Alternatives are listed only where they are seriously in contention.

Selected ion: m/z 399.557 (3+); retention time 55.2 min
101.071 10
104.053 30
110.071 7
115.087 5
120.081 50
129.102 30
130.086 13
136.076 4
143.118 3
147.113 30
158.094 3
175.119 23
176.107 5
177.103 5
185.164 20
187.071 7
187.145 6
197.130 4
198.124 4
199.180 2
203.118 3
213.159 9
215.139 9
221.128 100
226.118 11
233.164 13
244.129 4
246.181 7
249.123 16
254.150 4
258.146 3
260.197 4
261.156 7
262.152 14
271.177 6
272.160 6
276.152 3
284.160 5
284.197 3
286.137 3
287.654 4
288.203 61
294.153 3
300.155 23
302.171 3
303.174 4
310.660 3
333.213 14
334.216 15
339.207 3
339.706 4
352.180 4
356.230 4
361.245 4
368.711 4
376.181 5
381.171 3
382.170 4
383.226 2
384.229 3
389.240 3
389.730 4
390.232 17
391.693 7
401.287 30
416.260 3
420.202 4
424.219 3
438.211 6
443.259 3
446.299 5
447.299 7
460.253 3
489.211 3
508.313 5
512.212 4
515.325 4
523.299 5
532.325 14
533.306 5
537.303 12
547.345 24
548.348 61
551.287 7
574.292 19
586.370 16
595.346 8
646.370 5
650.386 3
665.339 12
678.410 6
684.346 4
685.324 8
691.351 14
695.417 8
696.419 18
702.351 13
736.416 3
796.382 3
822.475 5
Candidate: GVHSGINMILR
Certainty: 0.99
Modified residues: none; Matched intensity: 24%; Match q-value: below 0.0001; Neutral mass: 1195.649 Da; Order not shown by the fragments: G1-H3, S4-G5
Peaks accounted for:
y1 175.119
y2 288.203
y3 401.287
y4 532.325
y5 646.370
b3 294.153
b5 438.211
b6 551.287
b6 2+ 276.152
b7 665.339
b8 796.382
y1-NH3 158.094
y2-NH3 271.177
y8-H2O 2+ 443.259
b5-H2O 420.202
a2 129.102
a6 523.299
int. SGI 258.146
imm. M 104.053
imm. H 110.071
Probably co-isolated: MDKNISFTLK [z=3] - y1 147.113, y2 260.197, y3 361.245, b4 489.211, y4 508.313, y5 595.346, y7 822.475

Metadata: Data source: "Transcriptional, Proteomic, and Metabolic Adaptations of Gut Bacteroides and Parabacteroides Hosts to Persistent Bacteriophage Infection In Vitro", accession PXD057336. The protease here was trypsin. Spectra were acquired by HCD fragmentation; the instrument was Orbitrap Exploris 480.